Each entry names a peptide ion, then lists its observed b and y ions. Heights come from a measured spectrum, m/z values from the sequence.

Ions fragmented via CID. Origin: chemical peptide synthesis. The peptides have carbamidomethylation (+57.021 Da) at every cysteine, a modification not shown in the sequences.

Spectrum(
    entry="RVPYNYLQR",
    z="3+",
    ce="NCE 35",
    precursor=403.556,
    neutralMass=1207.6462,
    msms=[
    (175.12, 6, "y1"),
    (177.12, 2, "b3^2"),
    (208.63, 11, "y3^2"),
    (256.18, 10, "b2"),
    (258.65, 5, "b4^2"),
    (290.17, 17, "y4^2"),
    (303.18, 73, "y2"),
    (315.67, 34, "b5^2"),
    (347.19, 14, "y5^2"),
    (353.23, 3, "b3"),
    (397.20, 100, "b6^2"),
    (416.26, 90, "y3"),
    (453.75, 38, "b7^2"),
    (477.25, 2, "y7^2"),
    (516.29, 15, "b4"),
    (517.77, 8, "b8^2"),
    (579.32, 35, "y4"),
    (630.34, 37, "b5"),
    (693.37, 3, "y5"),
    (793.40, 13, "b6")
]
)

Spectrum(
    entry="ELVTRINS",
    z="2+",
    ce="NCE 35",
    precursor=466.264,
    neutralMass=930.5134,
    msms=[
    (220.09, 45, "y2"),
    (243.13, 30, "b2"),
    (333.18, 34, "y3"),
    (342.20, 14, "b3"),
    (345.20, 32, "y6^2"),
    (401.74, 11, "y7^2"),
    (413.74, 20, "b7^2"),
    (443.25, 9, "b4"),
    (489.28, 48, "y4"),
    (590.33, 100, "y5"),
    (599.35, 7, "b5"),
    (689.39, 59, "y6"),
    (712.44, 16, "b6")
]
)

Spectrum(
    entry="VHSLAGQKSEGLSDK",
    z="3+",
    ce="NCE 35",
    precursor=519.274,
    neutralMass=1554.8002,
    msms=[
    (237.13, 15, "b2"),
    (324.17, 2, "b3"),
    (349.17, 2, "y3"),
    (432.23, 2, "y8^2"),
    (437.25, 1, "b4"),
    (560.29, 5, "y11^2"),
    (616.83, 8, "y12^2"),
    (648.32, 3, "y6"),
    (660.34, 100, "y13^2"),
    (693.37, 3, "b7"),
    (705.35, 5, "b14^2"),
    (728.87, 2, "y14^2"),
    (735.35, 7, "y7"),
    (863.45, 1, "y8")
]
)